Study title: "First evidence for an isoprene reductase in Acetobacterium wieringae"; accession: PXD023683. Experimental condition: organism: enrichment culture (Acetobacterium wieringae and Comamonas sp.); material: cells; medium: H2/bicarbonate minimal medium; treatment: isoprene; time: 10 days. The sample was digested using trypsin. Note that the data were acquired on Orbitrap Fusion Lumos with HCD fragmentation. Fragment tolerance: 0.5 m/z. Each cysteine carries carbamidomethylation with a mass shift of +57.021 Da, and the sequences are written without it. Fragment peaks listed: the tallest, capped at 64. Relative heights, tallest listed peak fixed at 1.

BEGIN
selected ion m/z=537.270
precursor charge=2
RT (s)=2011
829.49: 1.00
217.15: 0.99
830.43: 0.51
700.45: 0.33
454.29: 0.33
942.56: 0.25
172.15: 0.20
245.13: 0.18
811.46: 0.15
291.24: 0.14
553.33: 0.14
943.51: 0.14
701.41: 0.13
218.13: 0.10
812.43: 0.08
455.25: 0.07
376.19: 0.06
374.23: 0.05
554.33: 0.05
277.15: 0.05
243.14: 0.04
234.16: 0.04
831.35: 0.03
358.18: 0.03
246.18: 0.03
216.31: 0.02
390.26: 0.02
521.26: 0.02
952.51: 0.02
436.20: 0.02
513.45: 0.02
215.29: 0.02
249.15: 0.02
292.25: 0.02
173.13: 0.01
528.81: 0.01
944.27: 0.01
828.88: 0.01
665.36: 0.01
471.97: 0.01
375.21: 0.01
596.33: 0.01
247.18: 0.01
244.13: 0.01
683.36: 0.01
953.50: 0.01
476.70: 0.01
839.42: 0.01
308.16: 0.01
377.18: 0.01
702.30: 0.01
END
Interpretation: MIEFVYGSK
Confidence: 99%
Mods: none
Chemical formula: C50H76N10O14S
Calculated mass: 1072.5263 Da
Share of listed intensity explained: 84%
Backbone bonds with an ion: 7 of 8
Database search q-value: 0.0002
Precursor neutral mass: 1072.525 Da
Marked peaks: {"y7": 829.49, "a2": 217.15, "y7 M+1": 830.43, "y6": 700.45, "y4": 454.29, "y8": 942.56, "b2": 245.13, "y7-H2O": 811.46, "y3": 291.24, "y5": 553.33, "y8 M+1": 943.51, "y6 M+1": 701.41, "y4 M+1": 455.25, "b3": 374.23, "y5 M+1": 554.33, "y5^2": 277.15, "y2": 234.16, "y2-H2O": 216.31, "b4": 521.26, "y4-H2O": 436.20, "b3 M+1": 375.21}